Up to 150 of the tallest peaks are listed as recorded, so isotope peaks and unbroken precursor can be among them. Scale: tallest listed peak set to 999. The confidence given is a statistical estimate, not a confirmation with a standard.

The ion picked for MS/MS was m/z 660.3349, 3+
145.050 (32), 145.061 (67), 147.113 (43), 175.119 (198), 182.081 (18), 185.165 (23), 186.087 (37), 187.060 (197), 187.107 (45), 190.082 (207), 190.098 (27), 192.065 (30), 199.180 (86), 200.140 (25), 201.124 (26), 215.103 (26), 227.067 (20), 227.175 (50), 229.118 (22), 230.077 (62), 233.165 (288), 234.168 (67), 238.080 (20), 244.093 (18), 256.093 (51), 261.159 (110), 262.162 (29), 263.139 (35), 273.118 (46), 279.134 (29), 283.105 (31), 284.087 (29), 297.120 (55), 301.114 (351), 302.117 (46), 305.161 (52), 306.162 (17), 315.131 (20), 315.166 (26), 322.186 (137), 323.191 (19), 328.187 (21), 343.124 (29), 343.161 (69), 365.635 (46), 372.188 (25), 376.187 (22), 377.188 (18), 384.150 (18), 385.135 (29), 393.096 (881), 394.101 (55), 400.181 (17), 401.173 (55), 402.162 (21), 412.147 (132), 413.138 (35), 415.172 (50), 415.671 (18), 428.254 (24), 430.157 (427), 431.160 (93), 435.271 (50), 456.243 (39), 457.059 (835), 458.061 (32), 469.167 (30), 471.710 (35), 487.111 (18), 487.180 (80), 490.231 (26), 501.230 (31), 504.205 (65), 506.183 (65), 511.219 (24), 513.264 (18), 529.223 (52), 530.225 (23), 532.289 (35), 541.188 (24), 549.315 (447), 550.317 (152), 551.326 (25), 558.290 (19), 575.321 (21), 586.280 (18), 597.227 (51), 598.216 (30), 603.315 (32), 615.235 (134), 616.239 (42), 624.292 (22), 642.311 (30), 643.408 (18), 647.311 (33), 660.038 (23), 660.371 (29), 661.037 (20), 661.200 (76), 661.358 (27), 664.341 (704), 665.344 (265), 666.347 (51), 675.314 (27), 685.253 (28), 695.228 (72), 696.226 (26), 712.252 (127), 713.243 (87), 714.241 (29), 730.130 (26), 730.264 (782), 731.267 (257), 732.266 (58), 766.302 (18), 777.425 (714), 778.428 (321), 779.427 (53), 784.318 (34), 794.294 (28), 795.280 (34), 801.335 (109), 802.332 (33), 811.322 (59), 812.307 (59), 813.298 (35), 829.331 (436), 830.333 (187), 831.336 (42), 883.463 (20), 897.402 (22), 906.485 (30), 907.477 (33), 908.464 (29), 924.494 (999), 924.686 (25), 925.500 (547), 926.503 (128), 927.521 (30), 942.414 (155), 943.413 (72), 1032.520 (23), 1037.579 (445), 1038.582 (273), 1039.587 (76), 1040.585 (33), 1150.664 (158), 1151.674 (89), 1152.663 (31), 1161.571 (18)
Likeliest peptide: (+57.02)-DQEGQDVLLFIDNIFR - 0.55; alternatively D(+57.02)QEGQDVLLFIDNIFR - 0.10
The doubt is over which residue is modified.
Fragment ions (best match):
- a1, 145.061
- y1, 175.119
- internal-GQ, 186.087
- internal-DV-CO, 187.107
- internal-LL-CO, 199.180
- internal-ID-CO, 201.124
- internal-DV, 215.103
- internal-LL, 227.175
- internal-ID, 229.118
- internal-DN, 230.077
- internal-LF-CO, 233.165
- internal-LF-CO iso1, 234.168
- internal-QD, 244.093
- internal-LF, 261.159
- internal-LF iso1, 262.162
- a2, 273.118
- b2-H2O, 283.105
- b2-NH3, 284.087
- internal-QEG-H2O, 297.120
- b2, 301.114
- b2 iso1, 302.117
- y2-NH3, 305.161
- y2-NH3 iso1, 306.162
- internal-QEG, 315.131
- y2, 322.186
- y2 iso1, 323.191
- internal-DVL, 328.187
- internal-QDV, 343.161
- internal-FID, 376.187
- internal-GQDV, 400.181
- a3, 402.162
- b3-H2O, 412.147
- b3, 430.157
- b3 iso1, 431.160
- y3, 435.271
- internal-QDVL, 456.243
- b4-H2O, 469.167
- b4, 487.180
- internal-FIDN, 490.231
- y4-NH3, 532.289
- y4, 549.315
- y4 iso1, 550.317
- b5-H2O, 597.227
- b5-NH3, 598.216
- b5, 615.235
- b5 iso1, 616.239
- y5-NH3, 647.311
- y5, 664.341
- y5 iso1, 665.344
- y5 iso2, 666.347
- b6-H2O, 712.252
- b6-NH3, 713.243
- b6-NH3 iso1, 714.241
- b6, 730.264
- b6 iso1, 731.267
- b6 iso2, 732.266
- y6, 777.425
- y6 iso1, 778.428
- y6 iso2, 779.427
- a7, 801.335
- a7 iso1, 802.332
- b7-H2O, 811.322
- b7-NH3, 812.307
- b7, 829.331
- b7 iso1, 830.333
- b7 iso2, 831.336
- y7-H2O, 906.485
- y7, 924.494
- y7 iso1, 925.500
- y7 iso2, 926.503
- b8, 942.414
- b8 iso1, 943.413
- y8, 1037.579
- y8 iso1, 1038.582
- y8 iso2, 1039.587
- y8 iso3, 1040.585
- y9, 1150.664
- y9 iso1, 1151.674

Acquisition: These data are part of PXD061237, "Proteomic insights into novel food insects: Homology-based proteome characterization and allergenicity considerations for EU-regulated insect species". Sample conditions: material: dried whole insect powder. Peptides were generated by digestion with trypsin. Acquired on Q Exactive HF.